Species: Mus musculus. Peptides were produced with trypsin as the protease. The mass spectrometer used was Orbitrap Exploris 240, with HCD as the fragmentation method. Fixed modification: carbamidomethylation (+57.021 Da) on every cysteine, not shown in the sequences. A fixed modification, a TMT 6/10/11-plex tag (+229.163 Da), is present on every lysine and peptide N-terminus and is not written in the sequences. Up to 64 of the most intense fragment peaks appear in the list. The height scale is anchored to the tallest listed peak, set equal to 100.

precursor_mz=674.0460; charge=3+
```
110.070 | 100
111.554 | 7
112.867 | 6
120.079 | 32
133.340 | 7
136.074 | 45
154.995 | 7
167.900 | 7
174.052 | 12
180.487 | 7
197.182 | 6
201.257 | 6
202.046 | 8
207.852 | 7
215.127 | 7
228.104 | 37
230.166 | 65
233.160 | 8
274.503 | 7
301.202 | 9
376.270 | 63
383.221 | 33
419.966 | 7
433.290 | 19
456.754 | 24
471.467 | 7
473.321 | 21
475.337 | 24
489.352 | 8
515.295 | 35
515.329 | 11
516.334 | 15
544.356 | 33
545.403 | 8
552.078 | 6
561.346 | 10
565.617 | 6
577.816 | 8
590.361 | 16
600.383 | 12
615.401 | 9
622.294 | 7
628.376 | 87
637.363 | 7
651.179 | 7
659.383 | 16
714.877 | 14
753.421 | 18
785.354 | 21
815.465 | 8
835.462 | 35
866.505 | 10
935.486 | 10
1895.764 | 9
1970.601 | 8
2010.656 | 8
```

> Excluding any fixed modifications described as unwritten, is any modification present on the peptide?
No.

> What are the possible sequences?
EGVIHFLELYDVK
Probability: 0.99
Also possible: -

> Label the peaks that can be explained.
110.070 imm(H) | 628.376 b4 | 230.166 tag ion | 376.270 y1 | 136.074 imm(Y) | 515.295 b3 | 383.221 b5++ | 120.079 imm(F) | 456.754 b6++ | 475.337 y2 | 753.421 y4 | 590.361 y3 | 600.383 a4 | 866.505 y5 | 577.816 b8++